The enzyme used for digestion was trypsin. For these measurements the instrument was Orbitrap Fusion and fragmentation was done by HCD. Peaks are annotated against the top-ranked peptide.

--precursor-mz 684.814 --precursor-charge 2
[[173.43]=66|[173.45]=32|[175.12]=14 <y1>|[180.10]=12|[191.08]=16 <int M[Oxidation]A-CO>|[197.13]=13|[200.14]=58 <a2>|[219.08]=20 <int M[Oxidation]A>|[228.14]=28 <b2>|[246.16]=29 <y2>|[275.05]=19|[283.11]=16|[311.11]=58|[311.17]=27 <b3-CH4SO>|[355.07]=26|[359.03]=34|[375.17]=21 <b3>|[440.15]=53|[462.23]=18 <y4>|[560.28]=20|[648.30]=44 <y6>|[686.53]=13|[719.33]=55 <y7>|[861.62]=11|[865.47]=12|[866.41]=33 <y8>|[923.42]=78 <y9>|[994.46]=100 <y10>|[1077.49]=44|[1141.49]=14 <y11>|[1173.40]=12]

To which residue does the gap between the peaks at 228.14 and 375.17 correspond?
The gap amounts to 147.03; the matching residue is methionine (M) with oxidation at residue mass 147.04.

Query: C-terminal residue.
Arginine (R).

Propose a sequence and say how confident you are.
1. NLM[Oxidation]AGFAGESEAR (secure)

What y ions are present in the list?
y1, y2, y4, y6, y7, y8, y9, y10 and y11.

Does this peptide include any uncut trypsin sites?
There are none.

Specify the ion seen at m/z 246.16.
The signal at m/z 246.16 corresponds to y2, namely the last 2 residues (AR), charge 1+.